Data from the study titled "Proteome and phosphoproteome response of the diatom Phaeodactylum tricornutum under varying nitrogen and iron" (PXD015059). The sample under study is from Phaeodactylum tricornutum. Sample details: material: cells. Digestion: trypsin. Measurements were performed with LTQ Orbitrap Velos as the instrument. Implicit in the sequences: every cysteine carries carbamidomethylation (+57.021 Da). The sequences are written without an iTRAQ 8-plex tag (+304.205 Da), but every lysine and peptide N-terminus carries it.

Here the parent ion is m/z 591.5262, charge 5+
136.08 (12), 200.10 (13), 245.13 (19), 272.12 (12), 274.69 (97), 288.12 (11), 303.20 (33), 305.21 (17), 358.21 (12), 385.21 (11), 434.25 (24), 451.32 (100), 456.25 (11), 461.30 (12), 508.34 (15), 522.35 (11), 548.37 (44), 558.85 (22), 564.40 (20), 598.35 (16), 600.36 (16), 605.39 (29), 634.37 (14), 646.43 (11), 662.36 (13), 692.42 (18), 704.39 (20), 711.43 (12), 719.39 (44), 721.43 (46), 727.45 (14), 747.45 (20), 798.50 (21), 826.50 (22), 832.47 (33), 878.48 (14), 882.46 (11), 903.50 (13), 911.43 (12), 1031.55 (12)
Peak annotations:
y1	451.32
y2 2+	274.69
b4	719.39
y2	548.37
b5	832.47
y3 2+	303.20
y3	605.39
b1	434.25
y11 2+	704.39
PF internal	245.13
y4	692.42
cleaved tag	305.21
y6	878.48
a3	634.37
b3	662.36
AQ internal	200.10
b6	903.50
LPF internal	358.21
b7	1031.55
TAD internal	288.12
Suggested sequence: ELDGLAQTDVSLPFITADASGPK
Probability correct: 99%
Formula: C117[13C]14H213N31[15N]2O43
Theoretical neutral mass: 2952.5905 Da
Mass error: +1.4 ppm
Bond coverage: 12 of 22
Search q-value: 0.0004
Taxon: Phaeodactylum tricornutum
Neutral mass: 2952.595 Da
Residues whose order the peaks leave open: L2-D3, T8-L12, P13-A17, D18-A19